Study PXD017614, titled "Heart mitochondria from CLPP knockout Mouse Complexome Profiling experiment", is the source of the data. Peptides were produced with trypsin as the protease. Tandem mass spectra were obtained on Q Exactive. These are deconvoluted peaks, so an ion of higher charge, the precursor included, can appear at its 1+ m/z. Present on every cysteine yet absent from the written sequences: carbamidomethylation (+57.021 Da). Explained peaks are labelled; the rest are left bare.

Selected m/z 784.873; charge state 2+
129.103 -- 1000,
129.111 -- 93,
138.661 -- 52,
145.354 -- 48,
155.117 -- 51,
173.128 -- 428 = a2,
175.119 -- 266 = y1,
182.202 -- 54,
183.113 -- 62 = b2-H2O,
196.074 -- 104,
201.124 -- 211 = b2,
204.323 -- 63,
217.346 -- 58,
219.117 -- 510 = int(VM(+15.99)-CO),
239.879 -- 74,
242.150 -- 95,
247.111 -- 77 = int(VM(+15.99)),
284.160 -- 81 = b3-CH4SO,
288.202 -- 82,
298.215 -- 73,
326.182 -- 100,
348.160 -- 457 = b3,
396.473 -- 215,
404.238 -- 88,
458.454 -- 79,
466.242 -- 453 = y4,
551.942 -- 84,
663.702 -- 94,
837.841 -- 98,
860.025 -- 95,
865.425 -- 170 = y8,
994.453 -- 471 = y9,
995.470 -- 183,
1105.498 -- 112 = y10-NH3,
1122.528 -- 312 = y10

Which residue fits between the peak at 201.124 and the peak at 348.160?
Peak-to-peak difference 147.036; matches methionine (M) with oxidation, residue mass 147.035.

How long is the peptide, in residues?
Residue count: 14.

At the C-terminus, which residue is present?
Arginine (R)

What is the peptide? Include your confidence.
TVM(+15.99)VQEGNVEGAYR (confidence 0.99)

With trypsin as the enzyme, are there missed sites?
None were missed.

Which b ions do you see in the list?
b2 and b3.

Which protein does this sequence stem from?
Small ribosomal subunit protein bS21m (Mrps21, P58059), residues 11 to 24.

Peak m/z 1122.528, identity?
The peak at m/z 1122.528 belongs to y10, i.e. the last 10 residues (QEGNVEGAYR), charge 1+.